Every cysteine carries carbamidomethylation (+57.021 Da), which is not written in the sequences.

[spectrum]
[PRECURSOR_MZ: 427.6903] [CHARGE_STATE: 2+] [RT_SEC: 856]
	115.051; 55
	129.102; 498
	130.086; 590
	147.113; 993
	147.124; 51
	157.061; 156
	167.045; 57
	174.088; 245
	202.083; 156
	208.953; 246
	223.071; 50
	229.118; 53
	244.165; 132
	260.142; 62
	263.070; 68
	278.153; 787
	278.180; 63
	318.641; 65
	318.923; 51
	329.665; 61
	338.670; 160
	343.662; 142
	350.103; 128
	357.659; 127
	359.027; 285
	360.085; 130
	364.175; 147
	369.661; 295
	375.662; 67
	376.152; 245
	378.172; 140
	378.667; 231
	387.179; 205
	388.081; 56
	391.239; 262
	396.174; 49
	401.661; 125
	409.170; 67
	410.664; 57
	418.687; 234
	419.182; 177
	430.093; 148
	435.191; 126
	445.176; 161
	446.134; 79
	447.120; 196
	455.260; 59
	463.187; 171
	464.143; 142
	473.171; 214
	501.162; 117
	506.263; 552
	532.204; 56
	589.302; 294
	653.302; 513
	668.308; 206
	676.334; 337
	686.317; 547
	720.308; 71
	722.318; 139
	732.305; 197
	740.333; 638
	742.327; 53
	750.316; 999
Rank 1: NSM(+15.99)DIMK
Conf.: 0.99
Mods: oxidation on M3
Monoisotopic mass: 853.3674 Da
Share of listed intensity explained: 55%
Backbone bonds with an ion: 6 of 6
Species: Homo sapiens
Order taken from the database: none
Assignments:
129.102  y(1)-H2O
130.086  y(1)-NH3
147.113  y(1)
174.088  a(2)
202.083  b(2)
229.118  int DI
260.142  y(2)-H2O
263.070  int M(+15.99)D
278.153  y(2)
318.641  y(5)-NH3 2+
350.103  int SM(+15.99)D
376.152  int M(+15.99)DI
391.239  y(3)
418.687  p-H2O 2+
419.182  p-NH3 2+
446.134  b(4)-H2O
447.120  b(4)-NH3
463.187  int SM(+15.99)DI
464.143  b(4)
506.263  y(4)
589.302  y(5)-CH4SO
653.302  y(5)
676.334  y(6)-CH4SO
722.318  y(6)-H2O
740.333  y(6)

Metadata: Organism: Homo sapiens. The proteins had been digested by trypsin. Tandem mass spectra were obtained by HCD.